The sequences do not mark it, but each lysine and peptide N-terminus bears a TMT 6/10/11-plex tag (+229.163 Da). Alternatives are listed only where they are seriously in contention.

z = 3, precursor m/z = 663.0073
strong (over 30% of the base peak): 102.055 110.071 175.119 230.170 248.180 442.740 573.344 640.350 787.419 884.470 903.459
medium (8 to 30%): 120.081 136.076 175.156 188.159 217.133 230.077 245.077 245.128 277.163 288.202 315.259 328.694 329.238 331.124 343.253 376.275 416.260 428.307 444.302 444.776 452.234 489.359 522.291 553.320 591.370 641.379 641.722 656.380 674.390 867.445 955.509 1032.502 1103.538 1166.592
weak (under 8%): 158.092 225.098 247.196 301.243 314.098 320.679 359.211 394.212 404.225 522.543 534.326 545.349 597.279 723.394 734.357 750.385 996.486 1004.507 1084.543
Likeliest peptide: ITETNDEAPFSHQLR
Confidence in the match: 0.99
Mods: only the fixed ones
Chemical formula: C83[13C]4H136N23[15N]O29
Precursor mass error: -0.4 ppm
Share of listed intensity explained: 75%
Protein: Uncharacterized protein (PF3D7_1359900, A0A5K1K916)
Residues: 607-621
Organism: Plasmodium falciparum
Neutral mass: 1986.000 Da
Termini: one end was not made by the enzyme
Peaks accounted for:
| m/z | ion |
|---|---|
| 884.47 | y7 |
| 230.17 | tag ion |
| 110.07 | imm H |
| 903.46 | b6 |
| 573.34 | b3 |
| 640.35 | y5 |
| 175.12 | y1 |
| 787.42 | y6 |
| 102.06 | imm E |
| 442.74 | y7²⁺ |
| 674.39 | b4 |
| 217.13 | internal PF-CO |
| 343.25 | b1 |
| 1032.50 | b7 |
| 444.30 | b2 |
| 955.51 | y8 |
| 553.32 | y4 |
| 1103.54 | b8 |
| 656.38 | b4-H2O |
| 416.26 | y3 |
| 315.26 | a1 |
| 245.08 | internal DE |
| 230.08 | internal ND |
| 120.08 | imm F |
| 277.16 | y4²⁺ |
| 288.20 | y2 |
| 867.45 | y7-NH3 |
| 245.13 | internal PF |
| 331.12 | internal TND |
| 394.21 | y6²⁺ |
| 1004.51 | a7 |
| 597.28 | internal PFSHQ |
| 320.68 | y5²⁺ |
| 225.10 | internal SH |
| 545.35 | a3 |
| 1084.54 | y9 |
| 158.09 | y1-NH3 |

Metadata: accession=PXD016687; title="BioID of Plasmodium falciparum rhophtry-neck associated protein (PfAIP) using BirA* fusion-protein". Sample organism: Plasmodium falciparum. Sample details: material: schizont-infected erythrocytes; genotype: PfAIP-2xFKBP-GFP with mCherry-FRB-BirA* ligase; extract: streptavidin enrichment of biotinylated proteins; method: TMT labelling, nanoLC-MS/MS Q Exactive Plus, positive DDA; mixed samples: rapalog-treated and untreated. Enzymatic digestion was performed using trypsin.